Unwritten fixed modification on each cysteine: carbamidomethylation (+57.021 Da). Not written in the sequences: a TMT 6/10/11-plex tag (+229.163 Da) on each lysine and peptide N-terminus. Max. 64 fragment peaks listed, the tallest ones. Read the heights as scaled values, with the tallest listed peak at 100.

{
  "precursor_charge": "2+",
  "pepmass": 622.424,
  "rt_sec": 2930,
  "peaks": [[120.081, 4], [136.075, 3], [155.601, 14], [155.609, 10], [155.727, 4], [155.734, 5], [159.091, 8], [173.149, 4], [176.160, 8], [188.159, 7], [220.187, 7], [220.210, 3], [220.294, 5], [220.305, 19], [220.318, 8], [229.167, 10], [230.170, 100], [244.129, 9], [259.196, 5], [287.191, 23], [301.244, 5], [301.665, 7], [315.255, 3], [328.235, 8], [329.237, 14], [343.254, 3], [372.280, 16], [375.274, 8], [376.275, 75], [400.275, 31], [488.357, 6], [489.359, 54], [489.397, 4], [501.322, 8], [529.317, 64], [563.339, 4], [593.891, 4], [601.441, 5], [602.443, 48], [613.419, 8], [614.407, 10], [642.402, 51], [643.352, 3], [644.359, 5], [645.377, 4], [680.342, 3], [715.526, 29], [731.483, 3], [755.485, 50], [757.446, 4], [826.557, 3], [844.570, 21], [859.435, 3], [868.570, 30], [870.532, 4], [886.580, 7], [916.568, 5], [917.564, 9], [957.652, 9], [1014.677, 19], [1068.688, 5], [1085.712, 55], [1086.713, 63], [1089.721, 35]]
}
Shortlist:
#1 GLEIILK (confidence 0.99)
Modifications: only the fixed ones; Calculated mass: 1242.8317 Da; Organism: Oceanidesulfovibrio marinus; Measured neutral mass: 1242.833 Da
Assignments:
230.170: cleaved tag
259.196: a1
287.191: b1
372.280: a2
376.275: y1
400.275: b2
489.359: y2
501.322: a3
529.317: b3
602.443: y3
613.419: p-H2O^2
614.407: a4
642.402: b4
715.526: y4
755.485: b5
826.557: y5-H2O
844.570: y5
868.570: b6
957.652: y6

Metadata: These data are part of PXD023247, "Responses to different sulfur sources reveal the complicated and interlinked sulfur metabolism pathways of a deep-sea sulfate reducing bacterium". Sample origin: Oceanidesulfovibrio marinus. Enzyme: trypsin. Fragmentation: HCD; instrument: Q Exactive Plus.